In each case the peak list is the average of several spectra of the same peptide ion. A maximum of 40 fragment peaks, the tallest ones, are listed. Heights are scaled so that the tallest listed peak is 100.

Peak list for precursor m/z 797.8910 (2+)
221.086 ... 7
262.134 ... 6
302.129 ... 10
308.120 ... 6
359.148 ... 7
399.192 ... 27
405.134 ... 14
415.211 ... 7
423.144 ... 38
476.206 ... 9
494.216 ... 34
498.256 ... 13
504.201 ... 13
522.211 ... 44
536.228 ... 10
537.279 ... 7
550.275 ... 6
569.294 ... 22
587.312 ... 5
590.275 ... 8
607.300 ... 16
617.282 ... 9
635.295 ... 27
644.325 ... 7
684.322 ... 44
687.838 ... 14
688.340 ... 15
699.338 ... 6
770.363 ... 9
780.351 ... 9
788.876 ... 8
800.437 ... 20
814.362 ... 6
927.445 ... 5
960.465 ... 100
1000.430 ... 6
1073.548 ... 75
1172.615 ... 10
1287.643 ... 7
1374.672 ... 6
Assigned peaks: 221.086 -> b2, 262.134 -> y2, 302.129 -> internal SDV, 308.120 -> b3, 399.192 -> y3, 405.134 -> b4-H2O, 415.211 -> internal SDVL, 423.144 -> b4, 494.216 -> a5, 498.256 -> y4, 504.201 -> b5-H2O, 522.211 -> b5, 537.279 -> y9 2+, 569.294 -> y5, 607.300 -> a6, 617.282 -> b6-H2O, 635.295 -> b6, 644.325 -> y11 2+, 684.322 -> y6, 687.838 -> y12 2+, 688.340 -> y12 2+ M+1, 780.351 -> b7-H2O, 788.876 -> p-H2O 2+, 960.465 -> y8, 1073.548 -> y9, 1172.615 -> y10, 1287.643 -> y11, 1374.672 -> y12
Assignment: GYSDVLYLDAVHDK, probability 99%
Intensity explained: 86%
Order taken from the database: G1-Y2, Y7-L8, D13-K14

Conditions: Material from Zea mays was analysed. Tandem mass spectra were obtained by CID.